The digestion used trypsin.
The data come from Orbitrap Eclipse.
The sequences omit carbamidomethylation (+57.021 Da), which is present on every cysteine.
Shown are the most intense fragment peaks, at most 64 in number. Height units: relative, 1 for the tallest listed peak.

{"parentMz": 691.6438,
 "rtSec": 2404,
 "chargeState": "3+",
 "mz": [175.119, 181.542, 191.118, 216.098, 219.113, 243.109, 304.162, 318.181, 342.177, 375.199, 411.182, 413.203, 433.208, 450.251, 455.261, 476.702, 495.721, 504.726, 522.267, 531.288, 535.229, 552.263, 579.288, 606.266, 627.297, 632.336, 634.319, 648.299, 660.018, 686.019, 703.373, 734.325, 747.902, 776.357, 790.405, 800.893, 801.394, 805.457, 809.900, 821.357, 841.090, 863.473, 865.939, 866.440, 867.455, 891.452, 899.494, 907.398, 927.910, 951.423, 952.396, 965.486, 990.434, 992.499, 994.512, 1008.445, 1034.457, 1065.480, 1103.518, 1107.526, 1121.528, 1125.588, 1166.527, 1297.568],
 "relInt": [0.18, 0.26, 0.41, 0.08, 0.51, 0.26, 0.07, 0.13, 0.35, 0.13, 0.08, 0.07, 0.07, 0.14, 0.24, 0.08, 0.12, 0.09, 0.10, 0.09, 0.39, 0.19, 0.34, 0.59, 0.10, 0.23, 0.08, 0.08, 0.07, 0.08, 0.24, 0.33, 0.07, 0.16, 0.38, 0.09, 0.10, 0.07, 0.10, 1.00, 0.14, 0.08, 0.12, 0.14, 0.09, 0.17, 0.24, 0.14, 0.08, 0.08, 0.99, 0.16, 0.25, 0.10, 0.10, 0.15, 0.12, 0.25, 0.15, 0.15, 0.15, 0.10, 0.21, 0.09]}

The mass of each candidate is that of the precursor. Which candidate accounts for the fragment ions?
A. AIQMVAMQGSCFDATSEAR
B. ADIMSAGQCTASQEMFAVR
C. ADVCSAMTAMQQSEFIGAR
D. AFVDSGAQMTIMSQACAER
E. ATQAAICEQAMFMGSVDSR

D, which is AFVDSGAQMTIMSQACAER.

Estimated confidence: 99%
Assignments:
175.119	y1+
191.118	a2+
216.098	internal-SQ
219.113	b2+
304.162	y2+
318.181	b3+
375.199	y3+
411.182	y7++
433.208	b4+
476.702	y8++
535.229	y4+
606.266	y5+
648.299	b7+
734.325	y6+
776.357	b8+
821.357	y7+
907.398	b9+
927.910	y17++
952.396	y8+
990.434	b10-H2O+
1008.445	b10+
1065.480	y9+
1103.518	b11-H2O+
1121.528	b11+
1166.527	y10+
1297.568	y11+